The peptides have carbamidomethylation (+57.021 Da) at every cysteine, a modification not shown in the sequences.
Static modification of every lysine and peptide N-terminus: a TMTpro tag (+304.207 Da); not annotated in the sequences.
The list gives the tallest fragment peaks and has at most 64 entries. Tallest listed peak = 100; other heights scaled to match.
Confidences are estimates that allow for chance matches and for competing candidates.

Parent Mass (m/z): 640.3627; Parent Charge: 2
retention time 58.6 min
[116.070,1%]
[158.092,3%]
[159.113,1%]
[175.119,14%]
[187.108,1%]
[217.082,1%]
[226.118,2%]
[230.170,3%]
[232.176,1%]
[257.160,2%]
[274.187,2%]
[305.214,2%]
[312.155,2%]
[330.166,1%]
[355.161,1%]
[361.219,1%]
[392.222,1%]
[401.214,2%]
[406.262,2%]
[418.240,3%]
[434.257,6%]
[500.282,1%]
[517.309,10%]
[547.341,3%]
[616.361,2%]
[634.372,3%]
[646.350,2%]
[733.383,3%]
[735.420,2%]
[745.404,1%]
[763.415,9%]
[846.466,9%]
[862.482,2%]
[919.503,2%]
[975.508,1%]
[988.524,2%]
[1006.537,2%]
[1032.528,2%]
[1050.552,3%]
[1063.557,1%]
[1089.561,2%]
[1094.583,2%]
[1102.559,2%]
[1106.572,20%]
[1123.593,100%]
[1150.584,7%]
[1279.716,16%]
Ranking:
  ELSEVGSVR	99%
Mods: only the fixed ones
Molecular formula: C48[13C]7H95N13[15N]2O19
Calculated mass: 1278.7104 Da
Precursor error: +0.3 ppm
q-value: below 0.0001
Order not fixed by the main ion series: none
Matched peaks: y1 +R at 175.119; y2 +V at 274.187; y3 +S at 361.219; y4 +G at 418.240; y5 +V at 517.309; y6 +E at 646.350; y7 +S at 733.383; y8 +L at 846.466; b1 +E at 434.257; b2 +L at 547.341; b3 +S at 634.372; b4 +E at 763.415; b5 +V at 862.482; b6 +G at 919.503; b7 +S at 1006.537; y1-NH3 at 158.092; y2-NH3 at 257.160; y4-NH3 at 401.214; y5-NH3 at 500.282; b3-H2O at 616.361; b4-H2O at 745.404; b7-H2O at 988.524; a1 at 406.262; a4 at 735.420; prec at 1279.716; internal LSE-H2O at 312.155; internal LSE at 330.166; intact tag at 305.214

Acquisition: This sample is of Mus musculus origin. Digestion was done with trypsin. Note that the instrument was Orbitrap Fusion Lumos.